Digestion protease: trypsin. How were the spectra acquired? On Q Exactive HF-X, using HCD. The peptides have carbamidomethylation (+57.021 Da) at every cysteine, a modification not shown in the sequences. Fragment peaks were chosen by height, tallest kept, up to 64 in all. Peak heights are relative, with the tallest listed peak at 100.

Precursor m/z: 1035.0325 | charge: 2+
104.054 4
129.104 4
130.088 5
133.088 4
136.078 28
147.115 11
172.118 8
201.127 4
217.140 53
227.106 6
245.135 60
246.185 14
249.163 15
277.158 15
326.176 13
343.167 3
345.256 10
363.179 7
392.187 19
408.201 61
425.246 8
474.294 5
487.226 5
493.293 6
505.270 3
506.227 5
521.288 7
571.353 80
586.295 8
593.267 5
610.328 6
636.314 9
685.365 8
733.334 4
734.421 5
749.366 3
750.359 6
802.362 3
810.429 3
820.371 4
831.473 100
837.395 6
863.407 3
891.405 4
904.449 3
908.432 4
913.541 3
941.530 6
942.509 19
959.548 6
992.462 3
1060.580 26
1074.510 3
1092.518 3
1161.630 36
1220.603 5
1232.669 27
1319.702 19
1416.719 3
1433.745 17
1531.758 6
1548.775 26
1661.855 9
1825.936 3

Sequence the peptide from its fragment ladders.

For the precursor at m/z 1035.0325 in charge state 2+, the neutral mass is 2068.050 Da.

y-ion ladder, read starting at the C-terminus, from H2O plus a proton (19.018):
y1 147.115: +128.097 = K
y2 246.185: +99.070 = V
y3 345.256: +99.071 = V
y4 474.294: +129.038 = E
y5 571.353: +97.059 = P
y6 734.421: +163.068 = Y
y7 831.473: +97.052 = P
y9 1060.580: +229.107 = a mass that would fit Q + T
y10 1161.630: +101.050 = T
y11 1232.669: +71.039 = A
y12 1319.702: +87.033 = S
y13 1433.745: +114.043 = N
y14 1548.775: +115.030 = D
y15 1661.855: +113.080 = L/I
Intact peptide (MH+) less the final y ion: 407.20 = unidentified residues

b series | from N-terminus | start H+ (1.007):
b2 245.135: +244.128 = a mass that would fit F + P, or L/I + M
b3 408.201: +163.066 = Y
b4 521.288: +113.087 = L/I
b5 636.314: +115.026 = D
b6 750.359: +114.045 = N
b7 837.395: +87.036 = S
b8 908.432: +71.037 = A

Combined: <244.128>YLDNSAT<229.107>PYPEVVK. These steps give only the mass of each gap. I and L are not distinguished.

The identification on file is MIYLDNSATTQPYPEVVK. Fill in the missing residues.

MI accounts for the 244.128 gap (calc. 244.125).
TQ accounts for the 229.107 gap (calc. 229.106).
Whole peptide: calculated 2068.019 Da, measured 2068.050.

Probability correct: 99%
Explained peaks: 104.054 (immonium M), 129.104 (y1-H2O), 130.088 (y1-NH3), 136.078 (immonium Y), 147.115 (y1), 217.140 (a2), 227.106 (int. PE), 245.135 (b2), 246.185 (y2), 249.163 (int. IY-CO), 277.158 (int. IY), 326.176 (int. PEV), 343.167 (int. LDN), 345.256 (y3), 392.187 (int. YLD), 408.201 (b3), 425.246 (int. PEVV), 474.294 (y4), 487.226 (int. PYPE), 493.293 (a4), 505.270 (int. IYLD), 521.288 (b4), 571.353 (y5), 586.295 (int. PYPEV), 636.314 (b5), 685.365 (int. PYPEVV), 733.334 (b6-NH3), 734.421 (y6), 750.359 (b6), 820.371 (b7-NH3), 831.473 (y7), 837.395 (b7), 891.405 (b8-NH3), 904.449 (y16-NH3^2+), 908.432 (b8), 941.530 (y8-H2O), 942.509 (y8-NH3), 992.462 (b9-NH3), 1060.580 (y9), 1092.518 (b10-H2O), 1161.630 (y10), 1232.669 (y11), 1319.702 (y12), 1416.719 (y13-NH3), 1433.745 (y13), 1531.758 (y14-NH3), 1548.775 (y14), 1661.855 (y15)